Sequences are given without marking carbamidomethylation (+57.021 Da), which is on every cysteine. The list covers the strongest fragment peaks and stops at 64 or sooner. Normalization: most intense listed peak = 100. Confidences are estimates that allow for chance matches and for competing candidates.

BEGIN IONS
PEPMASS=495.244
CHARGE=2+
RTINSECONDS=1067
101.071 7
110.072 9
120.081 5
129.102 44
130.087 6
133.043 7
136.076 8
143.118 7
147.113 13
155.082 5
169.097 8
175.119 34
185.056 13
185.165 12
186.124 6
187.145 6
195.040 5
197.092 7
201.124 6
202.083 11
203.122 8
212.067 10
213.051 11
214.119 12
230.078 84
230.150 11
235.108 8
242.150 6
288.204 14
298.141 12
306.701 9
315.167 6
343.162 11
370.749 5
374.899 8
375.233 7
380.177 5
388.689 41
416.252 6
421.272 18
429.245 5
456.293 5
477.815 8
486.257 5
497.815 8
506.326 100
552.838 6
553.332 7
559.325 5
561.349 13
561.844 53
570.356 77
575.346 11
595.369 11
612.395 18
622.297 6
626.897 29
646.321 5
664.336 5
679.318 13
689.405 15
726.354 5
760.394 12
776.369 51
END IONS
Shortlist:
* VNPGNFADR, probability 99%
Chemical formula: C42H64N14O14
Monoisotopic mass: 988.4726 Da
Share of listed intensity explained: 18%
Bond coverage: 4 of 8
Explained peaks:
| m/z | ion |
|---|---|
| 120.081 | Imm-F |
| 175.119 | y1 |
| 186.124 | a2 |
| 197.092 | b2-NH3 |
| 214.119 | b2 |
| 380.177 | y7-NH3^2 |
| 388.689 | y7^2 |
| 622.297 | y5 |
| 679.318 | y6 |
| 776.369 | y7 |

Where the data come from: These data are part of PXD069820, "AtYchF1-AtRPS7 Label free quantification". Biological source: Arabidopsis thaliana. Sample details: material: whole seedlings; time: 11 days old. Proteins were subjected to digestion with trypsin. Spectra from Orbitrap Fusion Lumos, fragmentation method HCD.